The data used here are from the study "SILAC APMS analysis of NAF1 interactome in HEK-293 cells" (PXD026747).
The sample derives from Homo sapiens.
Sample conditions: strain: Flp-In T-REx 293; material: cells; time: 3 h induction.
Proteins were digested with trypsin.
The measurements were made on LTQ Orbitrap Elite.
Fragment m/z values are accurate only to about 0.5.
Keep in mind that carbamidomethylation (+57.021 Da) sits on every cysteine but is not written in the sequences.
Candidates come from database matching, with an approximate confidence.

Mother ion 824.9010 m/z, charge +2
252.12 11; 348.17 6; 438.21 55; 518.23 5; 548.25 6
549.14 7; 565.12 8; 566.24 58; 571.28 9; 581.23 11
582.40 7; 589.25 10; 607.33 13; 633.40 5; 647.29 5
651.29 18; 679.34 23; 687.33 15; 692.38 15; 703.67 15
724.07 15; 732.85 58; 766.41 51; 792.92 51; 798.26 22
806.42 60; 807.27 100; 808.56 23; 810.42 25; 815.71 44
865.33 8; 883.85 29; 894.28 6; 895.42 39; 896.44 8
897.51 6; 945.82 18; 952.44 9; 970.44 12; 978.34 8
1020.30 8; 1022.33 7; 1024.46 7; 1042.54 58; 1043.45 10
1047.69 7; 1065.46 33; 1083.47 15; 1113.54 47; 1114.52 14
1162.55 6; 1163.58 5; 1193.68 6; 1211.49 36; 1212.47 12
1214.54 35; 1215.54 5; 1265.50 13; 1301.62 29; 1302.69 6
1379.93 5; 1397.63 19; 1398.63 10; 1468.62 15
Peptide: ALYSTAM(ox)ESIQGEAR(+6) - almost certain
Chemical formula: C62[13C]6H111N19O26S; Monoisotopic mass: 1647.7870 Da; Explained intensity: 60%; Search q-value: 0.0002; Measured neutral mass: 1647.787 Da
Fragment annotation:
y13^2+	732.85
y9	1042.54
y5	566.24
y4	438.21
y7	766.41
y10	1113.54
parent-H2O^2+	815.71
y8	895.42
b11	1211.49
y11	1214.54
b10-H2O	1065.46
y12	1301.62
y6	679.34
b13	1397.63
y12^2+	651.29
b14	1468.62
b10	1083.47
y10 13C	1114.52
b6	607.33
b9	970.44
b11 13C	1212.47
y2	252.12
y9 13C	1043.45
b6-H2O	589.25
b13 13C	1398.63
b9-H2O	952.44
y8 13C	896.44
b8-H2O	865.33
y5-NH3	549.14
y9-H2O	1024.46
b3	348.17
y12 13C	1302.69
y11 13C	1215.54
b5-H2O	518.23